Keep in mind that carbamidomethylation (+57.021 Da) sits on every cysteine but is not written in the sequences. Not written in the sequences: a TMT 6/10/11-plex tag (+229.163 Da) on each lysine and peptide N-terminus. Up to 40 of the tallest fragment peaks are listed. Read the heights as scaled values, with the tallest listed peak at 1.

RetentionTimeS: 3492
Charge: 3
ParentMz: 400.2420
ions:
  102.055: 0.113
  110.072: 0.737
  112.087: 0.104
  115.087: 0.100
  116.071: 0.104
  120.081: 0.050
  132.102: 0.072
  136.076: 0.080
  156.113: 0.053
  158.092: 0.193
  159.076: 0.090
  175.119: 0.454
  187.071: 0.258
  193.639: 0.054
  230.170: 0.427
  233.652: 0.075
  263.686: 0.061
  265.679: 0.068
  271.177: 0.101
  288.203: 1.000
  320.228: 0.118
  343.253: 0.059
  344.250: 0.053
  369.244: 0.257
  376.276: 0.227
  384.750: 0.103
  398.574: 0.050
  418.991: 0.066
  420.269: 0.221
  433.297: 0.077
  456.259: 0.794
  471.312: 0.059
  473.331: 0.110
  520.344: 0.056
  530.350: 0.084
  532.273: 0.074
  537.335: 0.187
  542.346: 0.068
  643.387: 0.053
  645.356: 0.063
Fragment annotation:
ion	m/z
y1 +R	175.119
y2 +L	288.203
y4 +ED	532.273
y5 +L	645.356
b1(2+) +R	193.639
b6(2+)	456.259
y1-NH3	158.092
y2-NH3	271.177
b2-NH3(2+)	233.652
b3-NH3	537.335
immonium E	102.055
immonium R-NH3	112.087
whole tag	230.170
Hits: {"RPALEDLR": 0.99}
Modified residues: only the fixed ones | Calculated monoisotopic mass: 1197.7033 Da | Matched intensity: 52% | Bond coverage: 5 of 7 | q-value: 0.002 | Organism: Canis lupus

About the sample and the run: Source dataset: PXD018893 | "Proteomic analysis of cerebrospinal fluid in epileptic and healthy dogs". Sample organism: Canis lupus familiaris. Recorded for this sample: material: cerebrospinal fluid. Enzyme used for proteolysis: trypsin. Tandem mass spectra were obtained on Q Exactive Plus.